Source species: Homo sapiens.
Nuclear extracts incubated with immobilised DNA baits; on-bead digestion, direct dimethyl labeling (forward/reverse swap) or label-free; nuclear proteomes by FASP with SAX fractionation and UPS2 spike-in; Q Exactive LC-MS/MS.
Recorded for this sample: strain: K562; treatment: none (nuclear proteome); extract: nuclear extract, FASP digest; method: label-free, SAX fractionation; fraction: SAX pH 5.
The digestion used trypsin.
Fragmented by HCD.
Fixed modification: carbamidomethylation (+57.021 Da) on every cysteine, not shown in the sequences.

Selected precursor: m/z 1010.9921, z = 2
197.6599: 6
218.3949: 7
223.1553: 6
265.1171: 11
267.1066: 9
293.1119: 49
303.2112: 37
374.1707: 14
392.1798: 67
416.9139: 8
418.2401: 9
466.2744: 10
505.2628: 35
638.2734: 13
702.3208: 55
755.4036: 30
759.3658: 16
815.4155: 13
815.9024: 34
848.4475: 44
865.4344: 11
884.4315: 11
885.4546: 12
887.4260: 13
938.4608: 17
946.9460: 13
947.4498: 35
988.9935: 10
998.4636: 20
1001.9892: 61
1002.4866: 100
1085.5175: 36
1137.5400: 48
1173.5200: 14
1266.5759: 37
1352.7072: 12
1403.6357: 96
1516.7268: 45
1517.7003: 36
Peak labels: 303.2112 -> y_2 +RK | 418.2401 -> y_3 +D | 848.4475 -> y_7 | 1137.5400 -> y_10 +SSD | 1266.5759 -> y_11 +E | 1403.6357 -> y_12 +H | 702.3208 -> y_12^2 | 1516.7268 -> y_13 +L | 815.4155 -> y_14^2 +L | 293.1119 -> b_2 +EY | 392.1798 -> b_3 +V | 505.2628 -> b_4 +L | 755.4036 -> b_6 +LH | 1173.5200 -> b_10 | 374.1707 -> b_3-H2O | 265.1171 -> a_2 | 1001.9892 -> p-H2O^2 | 1002.4866 -> p-NH3^2 | 267.1066 -> int(HE)
Leading candidate: EYVLLHESSDTSEIDRK
Confidence in the match: 99%
Chemical formula: C86H137N23O33 | Theoretical neutral mass: 2019.9749 Da | Precursor error: -2.6 ppm | Explained intensity: 70% | Bond coverage: 9 of 16 | Protein match: Smad nuclear-interacting protein 1 (SNIP1, Q8TAD8) | Protein's organism: Homo sapiens